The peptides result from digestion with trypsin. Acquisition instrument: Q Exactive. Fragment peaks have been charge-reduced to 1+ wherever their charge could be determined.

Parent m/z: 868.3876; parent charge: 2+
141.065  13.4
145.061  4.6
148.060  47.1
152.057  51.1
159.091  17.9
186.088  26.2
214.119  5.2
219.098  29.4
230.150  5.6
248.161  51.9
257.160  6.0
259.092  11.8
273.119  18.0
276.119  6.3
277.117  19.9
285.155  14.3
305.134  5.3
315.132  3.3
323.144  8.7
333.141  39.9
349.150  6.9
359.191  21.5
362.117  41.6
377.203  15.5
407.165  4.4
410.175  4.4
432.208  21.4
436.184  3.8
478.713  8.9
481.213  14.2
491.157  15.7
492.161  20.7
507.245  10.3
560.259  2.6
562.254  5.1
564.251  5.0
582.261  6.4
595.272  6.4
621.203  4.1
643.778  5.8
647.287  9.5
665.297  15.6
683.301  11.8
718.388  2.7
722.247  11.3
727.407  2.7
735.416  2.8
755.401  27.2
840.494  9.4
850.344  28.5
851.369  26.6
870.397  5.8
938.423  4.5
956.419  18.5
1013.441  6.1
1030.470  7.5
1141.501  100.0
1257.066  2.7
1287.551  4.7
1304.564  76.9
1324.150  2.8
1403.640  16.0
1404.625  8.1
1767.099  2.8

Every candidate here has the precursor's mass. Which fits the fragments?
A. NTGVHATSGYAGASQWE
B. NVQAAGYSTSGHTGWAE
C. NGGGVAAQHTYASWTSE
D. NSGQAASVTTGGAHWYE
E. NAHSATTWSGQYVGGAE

Chosen: E (NAHSATTWSGQYVGGAE). Matched b and y fragment ions: 2 for A, 3 for B, 1 for C, 1 for D and 18 for E.

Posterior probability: 99%
Fragment annotation: 145.061 is int. SG, 148.060 is y1, 159.091 is immonium W, 186.088 is b2, 214.119 is int. VGG, 219.098 is y2, 273.119 is int. SGQ, 276.119 is y3, 285.155 is int. VGGA, 305.134 is b3-18, 315.132 is y4-18, 323.144 is b3, 333.141 is y4, 349.150 is int. GQY, 410.175 is b4, 432.208 is y5, 436.184 is int. SGQY, 478.713 is b9^2+, 481.213 is b5, 562.254 is b11-18^2+, 564.251 is b6-18, 582.261 is b6, 595.272 is y6, 643.778 is b12-18^2+, 665.297 is b7-18, 683.301 is b7, 851.369 is b8-18, 956.419 is b9, 1013.441 is b10, 1141.501 is b11, 1287.551 is b12-17, 1304.564 is b12, 1403.640 is b13